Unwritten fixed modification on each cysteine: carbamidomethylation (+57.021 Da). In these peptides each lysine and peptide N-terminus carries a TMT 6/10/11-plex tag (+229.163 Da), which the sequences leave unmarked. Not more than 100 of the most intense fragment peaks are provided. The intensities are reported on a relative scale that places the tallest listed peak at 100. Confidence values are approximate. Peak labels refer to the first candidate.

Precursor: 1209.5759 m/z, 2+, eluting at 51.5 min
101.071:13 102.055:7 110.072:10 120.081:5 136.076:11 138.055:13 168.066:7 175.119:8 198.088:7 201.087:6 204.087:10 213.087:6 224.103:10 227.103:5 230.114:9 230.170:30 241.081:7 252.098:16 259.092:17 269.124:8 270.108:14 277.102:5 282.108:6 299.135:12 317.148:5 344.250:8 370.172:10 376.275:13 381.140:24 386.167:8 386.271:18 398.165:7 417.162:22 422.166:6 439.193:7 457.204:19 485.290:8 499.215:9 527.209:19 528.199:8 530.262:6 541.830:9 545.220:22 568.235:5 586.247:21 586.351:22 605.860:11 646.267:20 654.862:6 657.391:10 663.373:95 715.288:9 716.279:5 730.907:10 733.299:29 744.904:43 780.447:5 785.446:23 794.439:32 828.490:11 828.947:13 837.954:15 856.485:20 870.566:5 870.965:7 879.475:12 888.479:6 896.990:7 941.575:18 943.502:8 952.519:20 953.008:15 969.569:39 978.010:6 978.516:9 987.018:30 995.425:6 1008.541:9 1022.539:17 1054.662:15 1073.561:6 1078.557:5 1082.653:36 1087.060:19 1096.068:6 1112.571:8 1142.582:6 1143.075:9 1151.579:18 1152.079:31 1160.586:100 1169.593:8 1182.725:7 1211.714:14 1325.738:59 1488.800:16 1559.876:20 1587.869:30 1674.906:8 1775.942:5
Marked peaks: 277.102: y2 +EE | 386.271: b1 +R | 586.351: b3 +AE | 657.391: b4 +A | 785.446: b5 +Q | 856.485: b6 +A | 969.569: b7 +L | 1082.653: b8 +L | 605.860: b9++ +Q | 1325.738: b10 +D | 663.373: b10++ | 1488.800: b11 +Y | 744.904: b11++ | 1587.869: b12 +V | 794.439: b12++ | 1674.906: b13 +S | 837.954: b13++ | 1775.942: b14 +T | 888.479: b14++ | 259.092: y2-H2O | 417.162: y4-H3PO4 | 545.220: y5-H3PO4 | 646.267: y6-H3PO4 | 733.299: y7-H3PO4 | 995.425: y9-H3PO4 | 654.862: b10-NH3++ | 828.947: b13-H2O++ | 879.475: b14-H2O++ | 943.502: b15-H2O++ | 987.018: b16-H3PO4++ | 1022.539: b17-H3PO4++ | 1087.060: b18-H3PO4++ | 828.490: a6 | 941.575: a7 | 1054.662: a8 | 1559.876: a12 | 1160.586: prec-H3PO4++ | 201.087: internal-AE | 230.114: internal-TQ | 299.135: internal-STQ-H2O | 317.148: internal-STQ | 101.071: imm. Q | 102.055: imm. E | 136.076: imm. Y | 230.170: tag ion
Best candidate: RAEAQALLQDYVSTQS(ph)AEE
How sure: 98%
Modified residues: phosphorylation on S16 | Theoretical neutral mass: 2417.1315 Da | Matched intensity: 64% | Cleavages seen: 14 of 18 | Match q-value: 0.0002 | Neutral mass: 2417.137 Da | Order not shown by the fragments: A2-E3, Q15-A17

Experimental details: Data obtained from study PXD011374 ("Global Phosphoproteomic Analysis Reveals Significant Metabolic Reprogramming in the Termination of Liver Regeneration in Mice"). Origin (species): Mus musculus. Sample details: material: liver; extract: phosphopeptides (IMAC enrichment). For digestion, trypsin was used. How were the spectra acquired? On Q Exactive Plus, using HCD.